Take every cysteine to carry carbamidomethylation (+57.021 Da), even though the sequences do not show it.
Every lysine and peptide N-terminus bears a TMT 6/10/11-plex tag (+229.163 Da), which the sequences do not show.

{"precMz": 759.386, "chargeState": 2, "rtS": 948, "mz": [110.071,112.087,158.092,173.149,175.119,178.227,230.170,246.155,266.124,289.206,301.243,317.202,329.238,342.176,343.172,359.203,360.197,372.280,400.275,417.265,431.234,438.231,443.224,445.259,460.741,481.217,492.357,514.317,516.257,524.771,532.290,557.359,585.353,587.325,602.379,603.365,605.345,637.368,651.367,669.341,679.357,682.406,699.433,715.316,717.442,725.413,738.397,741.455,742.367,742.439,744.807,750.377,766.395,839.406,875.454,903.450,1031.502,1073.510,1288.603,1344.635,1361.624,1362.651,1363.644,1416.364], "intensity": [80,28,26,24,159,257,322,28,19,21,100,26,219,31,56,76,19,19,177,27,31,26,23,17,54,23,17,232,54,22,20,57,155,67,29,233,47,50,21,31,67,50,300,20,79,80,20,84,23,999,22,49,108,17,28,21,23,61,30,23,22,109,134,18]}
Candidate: SQSFSHQQPSR
Certainty: confident, 99%
Elemental formula: C61[13C]4H101N20[15N]O21 | Matched intensity: 25% | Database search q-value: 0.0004 | Precursor neutral mass: 1516.757 Da | Residues the ladder does not order: P9-S10
Peaks accounted for: y1 = 175.119, y3 = 359.203, y7 = 839.406, y9 = 1073.510, b1 = 317.202, b2 = 445.259, b3 = 532.290, b4 = 679.357, b5 = 766.395, b6 = 903.450, b7 = 1031.502, b7²⁺ = 516.257, y1-NH3 = 158.092, y3-NH3 = 342.176, b6-H2O²⁺ = 443.224, a1 = 289.206, a2 = 417.265, a4 = 651.367, a5 = 738.397, a6 = 875.454, precursor-H2O²⁺ = 750.377, Imm-H = 110.071, Imm-R-NH3 = 112.087, cleaved tag = 230.170

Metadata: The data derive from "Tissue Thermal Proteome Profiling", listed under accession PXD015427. The sample was taken from Rattus norvegicus. The protease used was trypsin. Spectra were recorded on Q Exactive using HCD fragmentation.